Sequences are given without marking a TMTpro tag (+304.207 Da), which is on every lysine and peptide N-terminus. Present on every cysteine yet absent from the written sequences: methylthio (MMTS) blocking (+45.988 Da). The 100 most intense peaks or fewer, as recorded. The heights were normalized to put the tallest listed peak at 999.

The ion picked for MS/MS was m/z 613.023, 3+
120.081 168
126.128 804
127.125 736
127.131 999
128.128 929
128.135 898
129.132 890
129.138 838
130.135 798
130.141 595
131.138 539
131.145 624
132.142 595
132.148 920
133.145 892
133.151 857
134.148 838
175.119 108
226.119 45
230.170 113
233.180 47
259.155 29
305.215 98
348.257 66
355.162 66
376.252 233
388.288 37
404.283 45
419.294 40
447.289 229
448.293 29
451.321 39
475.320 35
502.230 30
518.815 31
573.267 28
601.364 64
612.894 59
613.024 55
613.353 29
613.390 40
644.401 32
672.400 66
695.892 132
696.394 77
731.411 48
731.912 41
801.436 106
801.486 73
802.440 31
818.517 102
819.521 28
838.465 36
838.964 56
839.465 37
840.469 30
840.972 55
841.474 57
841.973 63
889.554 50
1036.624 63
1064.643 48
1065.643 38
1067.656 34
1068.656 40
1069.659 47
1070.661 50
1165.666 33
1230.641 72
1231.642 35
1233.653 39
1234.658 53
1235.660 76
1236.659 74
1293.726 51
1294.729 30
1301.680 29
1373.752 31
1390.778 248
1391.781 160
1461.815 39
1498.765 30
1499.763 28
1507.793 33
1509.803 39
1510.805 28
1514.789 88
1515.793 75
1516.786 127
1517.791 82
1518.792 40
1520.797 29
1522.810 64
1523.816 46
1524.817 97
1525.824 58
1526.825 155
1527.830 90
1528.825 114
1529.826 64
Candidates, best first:
  AAPGAEFAPNKR (0.99)
Modified residues: only the fixed ones
Elemental formula: C70[13C]14H135N19[15N]4O22
Explained intensity: 86%
Bonds covered: 10 of 11
Source protein: Non-POU domain-containing octamer-binding protein (NONO, Q15233)
Position in protein: 457-468
Neutral mass: 1836.047 Da
Order not shown by the fragments: P9-N10
Peak annotations: 120.08 Imm-F, 126.13 reporter ion, 127.13 reporter ion, 127.13 reporter ion, 128.13 reporter ion, 128.14 reporter ion, 129.13 reporter ion, 129.14 reporter ion, 130.14 reporter ion, 130.14 reporter ion, 131.14 reporter ion, 131.15 reporter ion, 132.14 reporter ion, 132.15 reporter ion, 133.15 reporter ion, 133.15 reporter ion, 134.15 reporter ion, 175.12 y1, 226.12 internal-APG, 305.22 cleaved tag, 348.26 a1, 355.16 internal-PGAE, 376.25 b1, 419.29 a2, 447.29 b2, 448.29 b2 M+1, 502.23 internal-PGAEF, 518.82 y6++, 573.27 internal-PGAEFA, 601.36 b4, 613.02 parent+++, 613.35 parent+++ M+1, 672.40 b5, 695.89 y10++, 696.39 y10++ M+1, 731.41 y11++, 731.91 y11++ M+1, 801.44 b6, 801.49 y4-NH3, 802.44 b6 M+1, 818.52 y4, 819.52 y4 M+1, 889.55 y5, 1036.62 y6, 1165.67 y7, 1230.64 b10, 1231.64 b10 M+1, 1293.73 y9, 1294.73 y9 M+1, 1373.75 y10-NH3, 1390.78 y10, 1391.78 y10 M+1, 1461.82 y11

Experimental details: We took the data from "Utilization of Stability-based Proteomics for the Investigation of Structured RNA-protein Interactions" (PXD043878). This sample is of Homo sapiens origin. Recorded for this sample: strain: LNCaP; material: nuclear lysate. Digestion: trypsin. Instrument: Orbitrap Exploris 480 (fragmentation by HCD).